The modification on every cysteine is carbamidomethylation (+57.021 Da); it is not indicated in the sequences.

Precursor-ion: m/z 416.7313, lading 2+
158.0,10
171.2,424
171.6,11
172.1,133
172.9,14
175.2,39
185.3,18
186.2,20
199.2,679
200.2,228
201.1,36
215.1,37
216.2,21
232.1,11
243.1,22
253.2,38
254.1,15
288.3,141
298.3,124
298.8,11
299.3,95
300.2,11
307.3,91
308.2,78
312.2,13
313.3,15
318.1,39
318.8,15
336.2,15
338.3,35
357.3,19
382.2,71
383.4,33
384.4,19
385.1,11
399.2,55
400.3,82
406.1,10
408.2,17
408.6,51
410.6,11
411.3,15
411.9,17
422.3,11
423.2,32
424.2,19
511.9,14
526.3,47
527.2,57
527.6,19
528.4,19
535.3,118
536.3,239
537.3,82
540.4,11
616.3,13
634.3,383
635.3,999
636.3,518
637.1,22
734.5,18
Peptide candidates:
* VVVIDCK (strong, 90%)
PTMs: only the fixed ones; Molecular formula: C36H65N9O11S; Monoisotopic mass: 831.4524 Da; Precursor error: -5.3 ppm; Intensity explained: 34%; Bonds covered: 3 of 6; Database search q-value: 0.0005; From protein: 60S ribosomal protein L13a (AB1Y20_004092, A0AB34J6X0); Location: 5-11; Measured neutral mass: 831.448 Da; Residues the ladder does not order: I4-D5, C6-K7
Peak labels:
mz,ion
171.2,a(2)
199.2,b(2)
298.3,b(3)
307.3,y(2)
526.3,b(5)
535.3,y(4)
634.3,y(5)

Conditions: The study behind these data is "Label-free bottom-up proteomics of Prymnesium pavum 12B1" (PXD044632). The origin of the sample is Prymnesium parvum. Recorded for this sample: strain: 12B1; material: lyophilized cell pellet; extract: tryptic peptides (urea/SDS lysate). The digest was prepared with trypsin. Mass spectrometer Orbitrap Fusion, fragmentation CID. MS2 resolution: low (0.5 m/z tolerance).